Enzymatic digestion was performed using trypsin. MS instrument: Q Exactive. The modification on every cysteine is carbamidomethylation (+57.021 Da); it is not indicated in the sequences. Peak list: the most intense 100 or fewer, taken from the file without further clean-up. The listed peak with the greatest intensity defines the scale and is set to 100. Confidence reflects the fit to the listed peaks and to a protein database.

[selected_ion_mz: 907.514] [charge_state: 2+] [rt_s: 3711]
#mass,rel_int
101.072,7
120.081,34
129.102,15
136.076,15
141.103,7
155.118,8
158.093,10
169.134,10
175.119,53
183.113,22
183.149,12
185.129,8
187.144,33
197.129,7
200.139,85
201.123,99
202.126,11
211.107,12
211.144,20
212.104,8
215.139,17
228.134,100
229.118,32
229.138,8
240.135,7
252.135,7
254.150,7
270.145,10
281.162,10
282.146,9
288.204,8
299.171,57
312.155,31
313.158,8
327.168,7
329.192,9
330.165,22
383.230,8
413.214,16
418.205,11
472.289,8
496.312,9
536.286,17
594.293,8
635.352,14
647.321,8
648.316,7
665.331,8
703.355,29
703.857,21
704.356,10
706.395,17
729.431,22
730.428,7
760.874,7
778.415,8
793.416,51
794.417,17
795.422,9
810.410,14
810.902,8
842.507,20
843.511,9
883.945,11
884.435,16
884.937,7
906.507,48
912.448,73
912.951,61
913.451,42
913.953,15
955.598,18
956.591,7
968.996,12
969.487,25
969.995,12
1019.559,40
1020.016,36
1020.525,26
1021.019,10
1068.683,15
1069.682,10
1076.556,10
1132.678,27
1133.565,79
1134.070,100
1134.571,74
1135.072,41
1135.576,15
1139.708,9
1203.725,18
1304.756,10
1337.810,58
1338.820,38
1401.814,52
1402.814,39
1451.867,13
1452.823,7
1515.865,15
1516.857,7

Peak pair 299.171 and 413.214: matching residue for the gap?
Measured gap 114.043 versus residue mass 114.043: a match to asparagine (N).

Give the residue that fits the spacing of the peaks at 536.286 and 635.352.
The gap amounts to 99.066; the matching residue is valine (V) at residue mass 99.068.

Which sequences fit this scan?
NLANPTALLLSAVTM(ox)LR
Posterior probability: 99%

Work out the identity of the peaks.
158.093: y_1-NH3
175.119: y_1
200.139: a_2
211.107: b_2-NH3
228.134: b_2
229.138: b_2 M+1
252.135: internal PTA-H2O
270.145: internal PTA
281.162: b_3-H2O
282.146: b_3-NH3
288.204: y_2
299.171: b_3
383.230: internal PTAL
413.214: b_4
418.205: y_3-NH3
472.289: y_4-CH4SO
496.312: internal PTALL
536.286: y_4
594.293: b_6-NH3
635.352: y_5
665.331: b_7-NH3
706.395: y_6
778.415: b_8-NH3
793.416: y_7
794.417: y_7 M+1
795.422: y_7 M+2
842.507: y_8-CH4SO
843.511: y_8-CH4SO M+1
955.598: y_9-CH4SO
1068.683: y_10-CH4SO
1069.682: y_10-CH4SO M+1
1132.678: y_10
1139.708: y_11-CH4SO
1203.725: y_11
1304.756: y_12
1337.810: y_13-CH4SO
1338.820: y_13-CH4SO M+1
1401.814: y_13
1402.814: y_13 M+1
1451.867: y_14-CH4SO
1515.865: y_14
1516.857: y_14 M+1

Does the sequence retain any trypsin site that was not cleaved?
None.

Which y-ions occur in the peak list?
y1, y2, y4, y5, y6, y7, y10, y11, y12, y13 and y14.

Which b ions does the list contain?
b2, b3 and b4.